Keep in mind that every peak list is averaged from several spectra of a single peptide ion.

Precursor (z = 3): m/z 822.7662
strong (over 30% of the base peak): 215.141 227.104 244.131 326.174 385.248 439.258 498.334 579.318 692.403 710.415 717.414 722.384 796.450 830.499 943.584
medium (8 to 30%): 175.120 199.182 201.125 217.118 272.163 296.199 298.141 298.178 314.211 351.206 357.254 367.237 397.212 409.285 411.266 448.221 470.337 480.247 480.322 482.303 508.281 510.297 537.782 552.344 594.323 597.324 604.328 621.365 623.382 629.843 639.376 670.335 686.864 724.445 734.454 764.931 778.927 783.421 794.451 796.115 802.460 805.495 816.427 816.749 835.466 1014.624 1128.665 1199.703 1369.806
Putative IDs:
* LGSQFHIPHGLANALLIC[Phospho]NVIR | probable
Molecular formula: C108H177N32O30PS
Bond coverage: 10 of 21
Order taken from the database: L1-H6, P8-G10, I17-I21
Ion assignments: y1+ = 175.12, b6+ = 670.34, b7+ = 783.42, b10++ = 537.78, b11++ = 594.32, b12++ = 629.84, b13++ = 686.86, b14++ = 722.38, b15++ = 778.93, b16++ = 835.47

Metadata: The specimen is from Escherichia coli. Peptides were fragmented with HCD.